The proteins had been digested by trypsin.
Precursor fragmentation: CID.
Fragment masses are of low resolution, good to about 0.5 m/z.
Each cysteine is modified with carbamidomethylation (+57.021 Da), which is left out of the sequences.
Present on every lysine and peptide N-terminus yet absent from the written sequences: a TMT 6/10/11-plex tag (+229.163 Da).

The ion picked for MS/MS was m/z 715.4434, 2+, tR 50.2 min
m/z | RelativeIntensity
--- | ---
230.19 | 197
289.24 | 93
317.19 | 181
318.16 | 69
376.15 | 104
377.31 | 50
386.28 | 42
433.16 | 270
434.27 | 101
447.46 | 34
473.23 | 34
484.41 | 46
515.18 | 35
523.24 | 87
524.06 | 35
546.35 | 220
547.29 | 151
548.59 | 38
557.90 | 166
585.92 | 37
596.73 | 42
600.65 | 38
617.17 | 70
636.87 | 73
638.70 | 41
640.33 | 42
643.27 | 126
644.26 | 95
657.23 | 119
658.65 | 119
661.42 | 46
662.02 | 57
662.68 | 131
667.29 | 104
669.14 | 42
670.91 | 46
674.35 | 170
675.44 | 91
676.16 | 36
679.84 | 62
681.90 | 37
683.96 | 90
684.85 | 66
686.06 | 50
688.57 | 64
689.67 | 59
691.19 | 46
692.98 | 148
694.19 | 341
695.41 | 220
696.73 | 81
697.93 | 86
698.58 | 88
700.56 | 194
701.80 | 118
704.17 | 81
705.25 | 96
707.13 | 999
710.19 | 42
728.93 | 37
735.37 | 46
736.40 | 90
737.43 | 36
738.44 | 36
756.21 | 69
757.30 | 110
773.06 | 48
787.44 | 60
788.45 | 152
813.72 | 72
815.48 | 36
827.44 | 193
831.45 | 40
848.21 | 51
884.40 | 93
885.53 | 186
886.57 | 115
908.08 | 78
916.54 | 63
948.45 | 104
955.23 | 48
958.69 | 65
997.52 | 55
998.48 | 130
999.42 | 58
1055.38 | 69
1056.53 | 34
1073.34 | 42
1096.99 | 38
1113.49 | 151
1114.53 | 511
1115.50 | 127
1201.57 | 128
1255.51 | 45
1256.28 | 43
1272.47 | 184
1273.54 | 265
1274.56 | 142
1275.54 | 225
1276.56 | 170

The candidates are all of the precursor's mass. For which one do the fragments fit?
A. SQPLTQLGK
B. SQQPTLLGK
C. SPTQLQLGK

(C)
b and y ions that find a matching peak: 9 for A, 7 for B and 12 for C.

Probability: 99%
Peak identities: 433.16 y2, 546.35 y3, 317.19 b1, 674.35 y4, 1113.49 y8, 998.48 y7-H2O, 643.27 b4, 376.15 y1, 434.27 y2 13C, 289.24 a1, 884.40 b6, 675.44 y4 13C, 787.44 y5, 999.42 y7-H2O 13C, 997.52 b7, 386.28 a2, 738.44 b5-H2O, 515.18 b3